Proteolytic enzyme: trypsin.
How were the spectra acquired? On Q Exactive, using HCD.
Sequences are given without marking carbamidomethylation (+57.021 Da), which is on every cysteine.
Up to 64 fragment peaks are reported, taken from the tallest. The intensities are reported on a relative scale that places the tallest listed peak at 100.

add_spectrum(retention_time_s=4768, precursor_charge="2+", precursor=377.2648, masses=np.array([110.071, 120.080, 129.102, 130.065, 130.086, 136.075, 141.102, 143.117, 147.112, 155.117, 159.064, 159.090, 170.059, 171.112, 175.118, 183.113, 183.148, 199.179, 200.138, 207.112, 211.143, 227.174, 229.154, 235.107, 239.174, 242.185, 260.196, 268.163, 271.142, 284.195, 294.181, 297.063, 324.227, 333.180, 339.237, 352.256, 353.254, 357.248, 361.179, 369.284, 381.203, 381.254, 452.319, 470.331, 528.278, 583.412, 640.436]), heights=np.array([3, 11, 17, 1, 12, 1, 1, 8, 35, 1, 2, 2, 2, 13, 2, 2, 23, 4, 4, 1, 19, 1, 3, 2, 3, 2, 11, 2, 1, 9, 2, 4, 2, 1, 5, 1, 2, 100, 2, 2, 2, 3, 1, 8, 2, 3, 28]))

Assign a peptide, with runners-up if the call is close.
IGLIPLK
How sure: secure

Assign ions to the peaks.
129.102 y1-H2O; 130.086 y1-NH3; 143.117 a2; 147.112 y1; 171.112 b2; 183.148 int IP-CO; 199.179 int LI-CO; 211.143 int IP; 227.174 int LI; 242.185 y2-H2O; 260.196 y2; 284.195 b3; 324.227 int LIP; 339.237 y3-H2O; 357.248 y3; 452.319 y4-H2O; 470.331 y4; 583.412 y5; 640.436 y6

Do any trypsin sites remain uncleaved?
The peptide contains none.

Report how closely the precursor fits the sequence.
We calculate m/z 377.2653, so the error is -1.3 ppm.